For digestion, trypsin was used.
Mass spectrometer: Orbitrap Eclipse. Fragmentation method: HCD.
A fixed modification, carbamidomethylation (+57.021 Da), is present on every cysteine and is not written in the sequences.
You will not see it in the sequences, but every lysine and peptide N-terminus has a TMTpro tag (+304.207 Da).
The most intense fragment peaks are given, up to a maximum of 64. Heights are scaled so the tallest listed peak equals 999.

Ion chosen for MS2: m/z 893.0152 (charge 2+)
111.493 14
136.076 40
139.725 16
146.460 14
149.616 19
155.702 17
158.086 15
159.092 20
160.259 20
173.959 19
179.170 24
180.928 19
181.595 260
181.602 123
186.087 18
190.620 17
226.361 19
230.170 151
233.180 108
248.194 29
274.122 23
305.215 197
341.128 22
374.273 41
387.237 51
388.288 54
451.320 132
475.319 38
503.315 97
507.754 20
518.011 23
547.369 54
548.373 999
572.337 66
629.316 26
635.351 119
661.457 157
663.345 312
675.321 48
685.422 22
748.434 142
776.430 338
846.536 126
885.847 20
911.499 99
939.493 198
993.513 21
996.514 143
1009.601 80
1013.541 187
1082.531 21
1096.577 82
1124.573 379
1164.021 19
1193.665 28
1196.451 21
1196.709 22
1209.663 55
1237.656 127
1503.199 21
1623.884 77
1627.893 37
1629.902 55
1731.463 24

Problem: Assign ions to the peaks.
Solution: y1 = 451.320; y2 = 548.373; y3 = 661.457; y5 = 846.536; y6 = 1009.601; b2 = 503.315; b3 = 663.345; b4 = 776.430; b5 = 939.493; b6 = 996.514; b7 = 1124.573; b8 = 1237.656; a1 = 374.273; a2 = 475.319; a3 = 635.351; a4 = 748.434; a5 = 911.499; a7 = 1096.577; a8 = 1209.663; GQ internal = 186.087; CL internal = 274.122; Imm-Y = 136.076; cleaved tag = 305.215

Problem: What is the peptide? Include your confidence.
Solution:
* PTCLYGQLPK, probability 0.99